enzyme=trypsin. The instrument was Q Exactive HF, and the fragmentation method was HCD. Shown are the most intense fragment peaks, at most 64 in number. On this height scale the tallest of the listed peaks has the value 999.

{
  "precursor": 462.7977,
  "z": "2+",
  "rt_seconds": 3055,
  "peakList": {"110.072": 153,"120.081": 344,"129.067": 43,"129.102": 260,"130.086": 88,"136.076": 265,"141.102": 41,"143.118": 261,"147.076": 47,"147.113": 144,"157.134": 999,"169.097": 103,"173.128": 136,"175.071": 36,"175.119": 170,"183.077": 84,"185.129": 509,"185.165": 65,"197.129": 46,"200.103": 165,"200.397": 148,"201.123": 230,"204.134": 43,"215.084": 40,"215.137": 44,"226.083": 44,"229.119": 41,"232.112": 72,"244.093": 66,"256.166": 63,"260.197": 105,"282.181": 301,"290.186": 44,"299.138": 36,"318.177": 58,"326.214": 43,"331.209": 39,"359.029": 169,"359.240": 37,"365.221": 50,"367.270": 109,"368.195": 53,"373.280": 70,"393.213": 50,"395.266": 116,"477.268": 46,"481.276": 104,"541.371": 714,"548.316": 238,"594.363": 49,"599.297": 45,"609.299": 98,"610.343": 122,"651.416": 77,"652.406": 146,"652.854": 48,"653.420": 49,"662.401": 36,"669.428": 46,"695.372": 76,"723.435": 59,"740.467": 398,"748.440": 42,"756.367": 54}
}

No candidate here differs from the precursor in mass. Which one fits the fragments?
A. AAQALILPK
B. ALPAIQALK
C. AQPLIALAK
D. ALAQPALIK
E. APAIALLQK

ALAQPALIK, listed as D.

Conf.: 99%
Ions assigned: 129.102 -> y1-H2O, 130.086 -> y1-NH3, 141.102 -> internal-PA-CO, 147.113 -> y1, 157.134 -> a2, 169.097 -> internal-PA, 185.129 -> b2, 200.103 -> internal-AQ, 256.166 -> b3, 260.197 -> y2, 282.181 -> internal-PAL, 368.195 -> internal-AQPA, 373.280 -> y3, 395.266 -> internal-PALI, 481.276 -> b5, 541.371 -> y5, 652.406 -> y6-NH3, 669.428 -> y6, 723.435 -> y7-NH3, 740.467 -> y7